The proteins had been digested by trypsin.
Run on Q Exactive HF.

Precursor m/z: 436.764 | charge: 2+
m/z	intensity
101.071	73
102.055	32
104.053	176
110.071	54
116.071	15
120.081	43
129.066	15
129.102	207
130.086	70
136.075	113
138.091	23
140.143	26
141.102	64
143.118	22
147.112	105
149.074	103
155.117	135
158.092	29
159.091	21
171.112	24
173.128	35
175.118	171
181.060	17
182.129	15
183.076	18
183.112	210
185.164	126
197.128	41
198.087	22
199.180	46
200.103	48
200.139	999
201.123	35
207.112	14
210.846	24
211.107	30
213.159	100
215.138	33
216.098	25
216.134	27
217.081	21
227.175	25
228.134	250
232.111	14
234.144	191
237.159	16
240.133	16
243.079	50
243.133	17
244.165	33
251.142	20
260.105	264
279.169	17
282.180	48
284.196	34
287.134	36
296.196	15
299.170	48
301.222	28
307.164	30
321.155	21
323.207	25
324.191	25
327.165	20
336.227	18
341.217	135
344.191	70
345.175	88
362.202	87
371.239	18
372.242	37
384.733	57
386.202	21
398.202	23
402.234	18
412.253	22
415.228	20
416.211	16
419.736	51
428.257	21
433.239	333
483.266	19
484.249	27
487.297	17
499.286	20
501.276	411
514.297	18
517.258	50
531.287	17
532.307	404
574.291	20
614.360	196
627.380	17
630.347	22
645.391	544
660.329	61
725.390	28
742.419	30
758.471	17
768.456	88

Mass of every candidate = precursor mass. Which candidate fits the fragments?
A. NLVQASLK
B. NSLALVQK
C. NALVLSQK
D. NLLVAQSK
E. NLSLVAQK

Result: D, NLLVAQSK. b and y ions that find a matching peak: 5 for A, 6 for B, 4 for C, 9 for D and 6 for E.

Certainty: 0.99
Peak identities: imm(Q) = 101.071, y1-H2O = 129.102, y1-NH3 = 130.086, int VA-CO = 143.118, y1 = 147.112, int VA = 171.112, int LV-CO = 185.164, int QS-H2O = 198.087, int LL-CO = 199.180, int AQ = 200.103, a2 = 200.139, b2-NH3 = 211.107, int LV = 213.159, int QS = 216.098, y2-H2O = 216.134, int LL = 227.175, b2 = 228.134, y2 = 234.144, int LVA = 284.196, int AQS = 287.134, int VAQ = 299.170, b3-NH3 = 324.191, b3 = 341.217, y3-H2O = 344.191, y3-NH3 = 345.175, y3 = 362.202, int VAQS = 386.202, int LVAQ = 412.253, y4-H2O = 415.228, y4-NH3 = 416.211, y4 = 433.239, y5-H2O = 514.297, y5 = 532.307, y6-H2O = 627.380, y6 = 645.391, y7 = 758.471